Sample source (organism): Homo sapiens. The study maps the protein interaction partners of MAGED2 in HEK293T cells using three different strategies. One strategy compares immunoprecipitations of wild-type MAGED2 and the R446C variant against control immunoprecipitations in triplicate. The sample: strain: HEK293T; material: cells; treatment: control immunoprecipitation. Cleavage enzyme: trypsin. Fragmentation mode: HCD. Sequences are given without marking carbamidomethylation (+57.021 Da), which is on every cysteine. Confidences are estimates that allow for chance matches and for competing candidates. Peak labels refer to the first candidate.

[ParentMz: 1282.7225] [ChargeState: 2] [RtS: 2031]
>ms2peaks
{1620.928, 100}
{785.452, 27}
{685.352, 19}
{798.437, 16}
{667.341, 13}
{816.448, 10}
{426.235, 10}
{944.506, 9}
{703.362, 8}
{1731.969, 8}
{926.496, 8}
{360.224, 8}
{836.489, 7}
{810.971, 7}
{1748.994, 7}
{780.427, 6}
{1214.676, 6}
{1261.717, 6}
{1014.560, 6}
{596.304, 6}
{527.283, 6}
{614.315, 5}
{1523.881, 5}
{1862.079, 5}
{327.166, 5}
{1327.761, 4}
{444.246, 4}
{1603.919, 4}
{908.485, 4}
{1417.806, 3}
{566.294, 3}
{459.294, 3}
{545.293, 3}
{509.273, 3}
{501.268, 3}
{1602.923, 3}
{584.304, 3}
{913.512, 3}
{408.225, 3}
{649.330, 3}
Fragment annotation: 327.166 [b4-H2O] | 360.224 [y4] | 426.235 [b5-H2O] | 444.246 [b5] | 459.294 [y5] | 527.283 [b6-H2O] | 545.293 [b6] | 614.315 [b7-H2O] | 685.352 [b8-H2O] | 703.362 [b8] | 785.452 [y8] | 798.437 [b9-H2O] | 810.971 [y16^2] | 816.448 [b9] | 913.512 [y9] | 926.496 [b10-H2O] | 944.506 [b10] | 1014.560 [y10] | 1214.676 [y12] | 1327.761 [y13] | 1523.881 [y15] | 1602.923 [y16-H2O] | 1603.919 [y16-NH3] | 1620.928 [y16] | 1731.969 [y17-NH3] | 1748.994 [y17] | 1862.079 [y18]
Assignment: TAATVTSALQPPVLSLTQPTQVGVGK
Assignment confidence: very high
Chemical formula: C113H194N30O37
Calculated mass: 2563.4221 Da
Precursor mass error: +3.2 ppm
Explained intensity: 83%
From protein: Transcription initiation factor TFIID subunit 4 (TAF4, O00268)
Position in protein: 709-734
Protein's organism: Homo sapiens
Measured neutral mass: 2563.430 Da
Residues whose order the peaks leave open: T1-V5, S7-A8, P12-V13, S15-L16, P19-Q21, G23-K26